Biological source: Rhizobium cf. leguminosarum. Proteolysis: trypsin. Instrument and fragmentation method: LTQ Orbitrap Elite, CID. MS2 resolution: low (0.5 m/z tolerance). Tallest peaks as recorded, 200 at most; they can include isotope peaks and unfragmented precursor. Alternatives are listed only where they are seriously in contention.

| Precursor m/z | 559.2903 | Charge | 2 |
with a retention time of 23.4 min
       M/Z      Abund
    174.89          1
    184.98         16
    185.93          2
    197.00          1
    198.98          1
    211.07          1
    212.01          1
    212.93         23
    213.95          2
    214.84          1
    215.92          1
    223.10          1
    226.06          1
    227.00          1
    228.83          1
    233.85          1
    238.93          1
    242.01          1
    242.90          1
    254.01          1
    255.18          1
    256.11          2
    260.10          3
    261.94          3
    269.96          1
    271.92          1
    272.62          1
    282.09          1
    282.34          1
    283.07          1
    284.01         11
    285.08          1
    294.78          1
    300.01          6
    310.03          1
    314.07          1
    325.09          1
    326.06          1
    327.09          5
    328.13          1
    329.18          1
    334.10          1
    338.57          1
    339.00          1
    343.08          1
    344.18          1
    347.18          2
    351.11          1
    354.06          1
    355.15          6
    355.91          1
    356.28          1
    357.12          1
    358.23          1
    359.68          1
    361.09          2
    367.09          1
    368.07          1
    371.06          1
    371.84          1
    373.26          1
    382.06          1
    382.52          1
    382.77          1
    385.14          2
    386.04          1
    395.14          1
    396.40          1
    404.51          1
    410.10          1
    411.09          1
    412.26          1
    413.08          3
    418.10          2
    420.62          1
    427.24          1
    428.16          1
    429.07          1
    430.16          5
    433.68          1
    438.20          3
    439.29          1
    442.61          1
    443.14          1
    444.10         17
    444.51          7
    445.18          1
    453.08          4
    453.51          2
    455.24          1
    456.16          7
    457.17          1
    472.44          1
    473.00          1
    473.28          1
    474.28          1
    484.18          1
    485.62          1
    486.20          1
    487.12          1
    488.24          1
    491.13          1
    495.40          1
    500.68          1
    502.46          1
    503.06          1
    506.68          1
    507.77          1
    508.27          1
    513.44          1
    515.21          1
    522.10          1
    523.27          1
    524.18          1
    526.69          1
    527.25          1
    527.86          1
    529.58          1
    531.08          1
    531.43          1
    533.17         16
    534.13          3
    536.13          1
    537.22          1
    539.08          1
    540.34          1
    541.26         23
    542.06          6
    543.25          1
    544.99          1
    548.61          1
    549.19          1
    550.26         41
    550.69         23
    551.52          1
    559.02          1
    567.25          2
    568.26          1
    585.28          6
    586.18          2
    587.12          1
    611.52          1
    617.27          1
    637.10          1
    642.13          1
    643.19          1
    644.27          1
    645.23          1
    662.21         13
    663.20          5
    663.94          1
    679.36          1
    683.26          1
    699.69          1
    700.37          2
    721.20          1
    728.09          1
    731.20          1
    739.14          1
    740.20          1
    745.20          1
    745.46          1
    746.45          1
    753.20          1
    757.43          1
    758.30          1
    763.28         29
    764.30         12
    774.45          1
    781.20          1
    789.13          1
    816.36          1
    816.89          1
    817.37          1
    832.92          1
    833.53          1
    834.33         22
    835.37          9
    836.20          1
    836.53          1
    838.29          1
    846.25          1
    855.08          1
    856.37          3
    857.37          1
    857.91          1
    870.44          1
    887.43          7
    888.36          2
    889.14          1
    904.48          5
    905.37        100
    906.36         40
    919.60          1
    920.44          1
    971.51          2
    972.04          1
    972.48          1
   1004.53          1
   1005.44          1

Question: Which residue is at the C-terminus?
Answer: K = lysine.

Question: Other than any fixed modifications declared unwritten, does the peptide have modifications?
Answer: No modifications to list.

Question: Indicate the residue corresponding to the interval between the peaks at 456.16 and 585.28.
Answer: Spacing 129.12 -> glutamate (E), residue mass 129.04.

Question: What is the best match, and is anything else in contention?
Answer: LVAATEDGVDK
Conf.: 99%
Other possibilities: nothing close

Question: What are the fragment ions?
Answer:
mz,ion
184.98,a2
212.93,b2
261.94,y2
284.01,b3
327.09,a4
355.15,b4
438.20,b5-H2O
439.29,b5-H2O isotope
444.10,y9-H2O++
453.08,y9++
456.16,b5
457.17,b5 isotope
533.17,y5
534.13,y5 isotope
550.26,precursor-H2O++
585.28,b6
586.18,b6 isotope
662.21,y6
663.20,y6 isotope
763.28,y7
764.30,y7 isotope
834.33,y8
835.37,y8 isotope
856.37,b9
857.37,b9 isotope
887.43,y9-H2O
905.37,y9
906.36,y9 isotope

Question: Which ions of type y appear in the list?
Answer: y2, y5, y6, y7, y8 and y9.